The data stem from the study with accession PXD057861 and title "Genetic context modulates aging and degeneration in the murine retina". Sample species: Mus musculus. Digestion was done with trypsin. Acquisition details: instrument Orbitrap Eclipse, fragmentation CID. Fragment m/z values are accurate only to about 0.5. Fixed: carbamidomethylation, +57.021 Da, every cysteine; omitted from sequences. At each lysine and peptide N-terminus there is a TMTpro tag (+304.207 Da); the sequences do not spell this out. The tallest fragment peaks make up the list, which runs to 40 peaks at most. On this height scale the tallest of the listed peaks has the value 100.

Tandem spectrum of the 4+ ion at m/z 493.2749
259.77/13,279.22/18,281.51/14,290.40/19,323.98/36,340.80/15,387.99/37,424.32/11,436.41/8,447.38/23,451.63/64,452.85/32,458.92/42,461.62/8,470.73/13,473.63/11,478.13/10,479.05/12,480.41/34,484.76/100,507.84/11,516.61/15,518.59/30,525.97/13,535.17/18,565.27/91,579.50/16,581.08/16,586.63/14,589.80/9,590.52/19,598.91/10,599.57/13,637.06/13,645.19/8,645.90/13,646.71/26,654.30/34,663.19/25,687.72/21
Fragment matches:
| m/z | ion |
|---|---|
| 451.63 | y1 +K |
| 579.50 | y2 +Q |
| 470.73 | y6(2+) |
| 535.17 | y7(2+) +E |
| 663.19 | y9(2+) +QQ |
| 447.38 | b2 +AA |
| 518.59 | b3 +A |
| 516.61 | b7(2+) |
| 461.62 | y6-H2O(2+) |
Top hit: AAAQQQESATTQK (prob. 0.99)
Modified residues: only the fixed ones
Elemental formula: C70[13C]14H142N20[15N]4O29
Precursor mass error: -1.0 ppm
Share of listed intensity explained: 23%
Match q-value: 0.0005
Cleavage: one end was not made by the enzyme
Order not fixed by the main ion series: A1-A2, S8-T11